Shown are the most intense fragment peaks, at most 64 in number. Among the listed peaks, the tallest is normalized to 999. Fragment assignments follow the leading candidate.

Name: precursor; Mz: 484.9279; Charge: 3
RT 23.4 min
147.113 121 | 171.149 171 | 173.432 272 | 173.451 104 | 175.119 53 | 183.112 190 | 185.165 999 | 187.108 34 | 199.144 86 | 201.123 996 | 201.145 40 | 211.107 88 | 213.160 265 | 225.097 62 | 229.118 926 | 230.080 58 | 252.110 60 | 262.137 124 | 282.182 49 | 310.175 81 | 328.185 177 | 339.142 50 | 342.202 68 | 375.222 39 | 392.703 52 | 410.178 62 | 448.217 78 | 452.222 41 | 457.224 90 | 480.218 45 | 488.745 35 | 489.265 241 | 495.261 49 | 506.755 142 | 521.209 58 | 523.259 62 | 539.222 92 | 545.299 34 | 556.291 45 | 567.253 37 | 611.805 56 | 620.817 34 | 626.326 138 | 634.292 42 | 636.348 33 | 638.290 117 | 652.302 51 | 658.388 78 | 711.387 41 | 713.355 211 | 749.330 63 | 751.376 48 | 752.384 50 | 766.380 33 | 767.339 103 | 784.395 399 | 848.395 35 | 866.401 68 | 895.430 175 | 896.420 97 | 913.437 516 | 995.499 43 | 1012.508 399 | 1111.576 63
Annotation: 147.113 = y1 +K, 262.137 = y2 +D, 375.222 = y3 +L, 489.265 = y4 +N, 626.326 = y5 +H, 713.355 = y6 +S, 784.395 = y7 +A, 392.703 = y7^2, 913.437 = y8 +E, 457.224 = y8^2, 1012.508 = y9 +V, 506.755 = y9^2, 1111.576 = y10 +V, 556.291 = y10^2, 620.817 = y11^2 +E, 213.160 = b2 +IV, 342.202 = b3 +E, 766.380 = y7-H2O, 895.430 = y8-H2O, 896.420 = y8-NH3, 448.217 = y8-H2O^2, 611.805 = y11-H2O^2, 185.165 = a2, 171.149 = int(VV-CO), 199.144 = int(VV), 201.123 = int(VE-CO), 211.107 = int(VE-H2O), 225.097 = int(SH), 229.118 = int(VE), 252.110 = int(HN), 310.175 = int(VEV-H2O), 328.185 = int(VEV), 339.142 = int(SHN), 410.178 = int(ASHN), 452.222 = int(SHNL), 480.218 = int(HNLD)
Assignment: IVEVVEASHNLDK, probability 0.99
Modifications: none
Formula: C63H105N17O22
Calculated monoisotopic mass: 1451.7620 Da
Bond coverage: 11 of 12
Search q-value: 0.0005
Residues the ladder does not order: I1-V2

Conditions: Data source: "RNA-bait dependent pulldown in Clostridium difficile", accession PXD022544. The sample was prepared from Clostridioides difficile 630. Recorded for this sample: strain: 630; material: cell lysate; extract: RNA-bait pull-down eluate (streptavidin beads). Digest: trypsin. The instrument was Orbitrap Fusion, and the fragmentation method was HCD.